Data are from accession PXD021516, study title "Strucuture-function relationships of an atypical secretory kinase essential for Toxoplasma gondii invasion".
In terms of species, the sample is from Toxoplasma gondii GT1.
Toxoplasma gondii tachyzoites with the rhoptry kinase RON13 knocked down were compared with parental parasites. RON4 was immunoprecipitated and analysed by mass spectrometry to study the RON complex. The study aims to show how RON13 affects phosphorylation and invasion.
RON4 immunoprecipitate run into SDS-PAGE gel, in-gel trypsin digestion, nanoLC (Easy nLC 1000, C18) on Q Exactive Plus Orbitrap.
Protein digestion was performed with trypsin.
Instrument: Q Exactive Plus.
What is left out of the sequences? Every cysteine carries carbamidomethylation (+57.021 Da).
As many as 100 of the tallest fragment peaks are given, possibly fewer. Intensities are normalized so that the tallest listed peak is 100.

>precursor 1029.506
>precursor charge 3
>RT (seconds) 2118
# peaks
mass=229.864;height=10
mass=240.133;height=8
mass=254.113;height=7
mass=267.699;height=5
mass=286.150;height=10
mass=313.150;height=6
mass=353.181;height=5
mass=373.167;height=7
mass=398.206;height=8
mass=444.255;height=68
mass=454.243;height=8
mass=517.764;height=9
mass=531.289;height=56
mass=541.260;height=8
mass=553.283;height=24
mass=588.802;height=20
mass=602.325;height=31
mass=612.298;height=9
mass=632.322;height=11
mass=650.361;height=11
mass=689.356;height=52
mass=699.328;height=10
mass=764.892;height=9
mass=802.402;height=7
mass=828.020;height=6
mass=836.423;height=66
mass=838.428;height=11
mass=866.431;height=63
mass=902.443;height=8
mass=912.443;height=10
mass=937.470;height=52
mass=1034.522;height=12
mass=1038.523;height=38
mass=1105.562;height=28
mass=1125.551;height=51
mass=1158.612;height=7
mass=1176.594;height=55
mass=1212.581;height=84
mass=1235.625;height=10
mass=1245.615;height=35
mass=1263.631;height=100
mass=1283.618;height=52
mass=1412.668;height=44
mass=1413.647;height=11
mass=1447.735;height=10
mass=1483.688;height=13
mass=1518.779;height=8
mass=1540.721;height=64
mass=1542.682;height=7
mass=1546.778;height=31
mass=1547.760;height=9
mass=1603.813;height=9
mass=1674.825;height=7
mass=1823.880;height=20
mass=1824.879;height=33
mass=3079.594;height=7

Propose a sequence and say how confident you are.
  ERPAPVSEPAAASPSVGAEASSTTFSASPATR	confident, 99%

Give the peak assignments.
ion	m/z
PAA internal	240.133
b2	286.150
y4	444.255
b4	454.243
b10 2+	517.764
y5	531.289
PSVGAE internal	541.260
b11 2+	553.283
b12 2+	588.802
y6	602.325
b13 2+	632.322
b6	650.361
y7	689.356
b16-H2O 2+	764.892
b17 2+	802.402
y8	836.423
b8	866.431
b19 2+	902.443
y19 2+	912.443
y9	937.470
b10	1034.522
y10	1038.523
b11	1105.562
y11	1125.551
b12	1176.594
y12	1212.581
b13-H2O	1245.615
b13	1263.631
y13	1283.618
y14	1412.668
y15	1483.688
a16	1518.779
y16	1540.721
b16	1546.778
b17	1603.813
b18	1674.825
y19	1823.880
y19 isotope	1824.879

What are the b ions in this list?
b2, b4, b6, b8, b10, b11, b12, b13, b16, b17, b18 and b19.